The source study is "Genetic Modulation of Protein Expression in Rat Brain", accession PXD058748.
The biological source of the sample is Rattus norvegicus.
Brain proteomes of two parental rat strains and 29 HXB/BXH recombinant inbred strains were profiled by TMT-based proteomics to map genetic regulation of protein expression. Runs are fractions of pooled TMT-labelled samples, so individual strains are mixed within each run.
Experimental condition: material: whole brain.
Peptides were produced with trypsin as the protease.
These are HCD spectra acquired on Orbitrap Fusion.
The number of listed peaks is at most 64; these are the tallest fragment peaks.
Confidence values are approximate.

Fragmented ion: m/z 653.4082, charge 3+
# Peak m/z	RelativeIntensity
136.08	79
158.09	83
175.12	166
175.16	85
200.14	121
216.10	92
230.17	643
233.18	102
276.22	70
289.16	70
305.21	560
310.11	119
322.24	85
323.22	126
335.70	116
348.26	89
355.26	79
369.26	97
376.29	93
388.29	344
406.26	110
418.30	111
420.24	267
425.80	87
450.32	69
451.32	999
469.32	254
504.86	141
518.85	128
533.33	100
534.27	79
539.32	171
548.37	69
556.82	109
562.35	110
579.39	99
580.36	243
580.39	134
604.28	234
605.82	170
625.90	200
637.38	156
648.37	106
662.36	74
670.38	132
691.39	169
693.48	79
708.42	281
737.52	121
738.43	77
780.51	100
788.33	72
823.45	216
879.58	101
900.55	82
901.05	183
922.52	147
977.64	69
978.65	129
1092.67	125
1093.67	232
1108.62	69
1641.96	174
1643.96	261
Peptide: (+304.21)-K(+304.21)LSVVDQEK(+304.21) [99%]
Mods: a TMTpro tag on the N-terminus, a TMTpro tag on K1 and a TMTpro tag on K9; Chemical formula: C69[13C]21H155N15[15N]6O25; Theoretical neutral mass: 1957.2030 Da; Explained intensity: 36%; Bond coverage: 8 of 8; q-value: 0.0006; Source protein: Beta-enolase (Eno3, P15429); Species: Rattus norvegicus
Annotation: 305.21 (cleaved tag) | 369.26 (b1^2) | 425.80 (b2^2) | 451.32 (y1) | 469.32 (b3^2) | 518.85 (b4^2) | 562.35 (y2-H2O) | 580.36 (y2) | 625.90 (b6^2) | 691.39 (y3-NH3) | 708.42 (y3) | 737.52 (b1) | 823.45 (y4) | 922.52 (y5) | 1108.62 (y7)